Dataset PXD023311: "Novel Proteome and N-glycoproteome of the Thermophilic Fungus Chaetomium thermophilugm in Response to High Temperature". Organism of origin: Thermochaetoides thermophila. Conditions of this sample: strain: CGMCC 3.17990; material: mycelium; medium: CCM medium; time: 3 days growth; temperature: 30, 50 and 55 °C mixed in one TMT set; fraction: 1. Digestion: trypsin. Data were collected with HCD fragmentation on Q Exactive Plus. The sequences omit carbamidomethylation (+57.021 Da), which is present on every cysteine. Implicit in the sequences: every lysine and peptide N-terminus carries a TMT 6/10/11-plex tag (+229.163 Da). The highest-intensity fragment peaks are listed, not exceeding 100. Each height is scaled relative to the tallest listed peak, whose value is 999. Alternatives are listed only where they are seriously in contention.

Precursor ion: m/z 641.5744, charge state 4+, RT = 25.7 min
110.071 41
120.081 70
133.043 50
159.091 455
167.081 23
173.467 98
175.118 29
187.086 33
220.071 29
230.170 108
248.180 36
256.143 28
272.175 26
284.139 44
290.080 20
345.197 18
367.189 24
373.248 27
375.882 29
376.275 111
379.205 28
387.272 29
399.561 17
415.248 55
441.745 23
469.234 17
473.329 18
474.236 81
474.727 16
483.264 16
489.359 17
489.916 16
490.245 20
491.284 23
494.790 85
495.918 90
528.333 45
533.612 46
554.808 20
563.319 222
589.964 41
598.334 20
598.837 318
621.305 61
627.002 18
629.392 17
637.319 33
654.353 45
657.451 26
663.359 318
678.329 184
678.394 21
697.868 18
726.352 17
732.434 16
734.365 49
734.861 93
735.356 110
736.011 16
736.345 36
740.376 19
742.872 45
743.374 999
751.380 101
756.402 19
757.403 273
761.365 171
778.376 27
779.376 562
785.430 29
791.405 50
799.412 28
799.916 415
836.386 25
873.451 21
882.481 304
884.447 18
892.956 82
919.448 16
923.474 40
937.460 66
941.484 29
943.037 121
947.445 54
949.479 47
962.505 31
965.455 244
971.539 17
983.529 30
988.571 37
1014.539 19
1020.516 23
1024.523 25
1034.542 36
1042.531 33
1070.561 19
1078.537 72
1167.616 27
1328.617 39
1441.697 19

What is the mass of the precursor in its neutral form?
The calculation (m/z − 1.00728) × 4 returns 2562.268 Da.

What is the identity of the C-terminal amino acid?
Residue: lysine (K).

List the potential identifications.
{"DEFGTWLCEAHNEVNRK": 0.99}

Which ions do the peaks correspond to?
110.071 -> imm H | 120.081 -> imm F | 133.043 -> imm C(cam) | 159.091 -> imm W | 230.170 -> tag ion | 290.080 -> internal CE | 345.197 -> b1 | 373.248 -> y4²⁺ | 375.882 -> y7³⁺ | 376.275 -> y1 | 399.561 -> y8³⁺ | 474.236 -> b2 | 494.790 -> y6²⁺ | 495.918 -> y10³⁺ | 533.612 -> y11³⁺ | 554.808 -> y7-NH3²⁺ | 563.319 -> y7²⁺ | 598.837 -> y8²⁺ | 621.305 -> b3 | 629.392 -> y3-NH3 | 637.319 -> precursor-NH3⁴⁺ | 654.353 -> y9-H2O²⁺ | 663.359 -> y9²⁺ | 678.329 -> b4 | 734.365 -> y10-H2O²⁺ | 734.861 -> y10-NH3²⁺ | 743.374 -> y10²⁺ | 751.380 -> a5 | 761.365 -> b5-H2O | 779.376 -> b5 | 791.405 -> y11-NH3²⁺ | 799.916 -> y11²⁺ | 884.447 -> y12-NH3²⁺ | 892.956 -> y12²⁺ | 937.460 -> a6 | 947.445 -> b6-H2O | 965.455 -> b6 | 971.539 -> y6-NH3 | 988.571 -> y6 | 1078.537 -> b7
Apparently also in the isolation window: GQINDPSTPWPDVIR (3+, m/z 642.01): 175.118 -> y1 | 387.272 -> y3 | 415.248 -> b2 | 528.333 -> b3 | 757.403 -> b5 | 785.430 -> y6 | 882.481 -> y7 | 941.484 -> b7 | 983.529 -> y8 | 1042.531 -> b8 | 1070.561 -> y9 | 1167.616 -> y10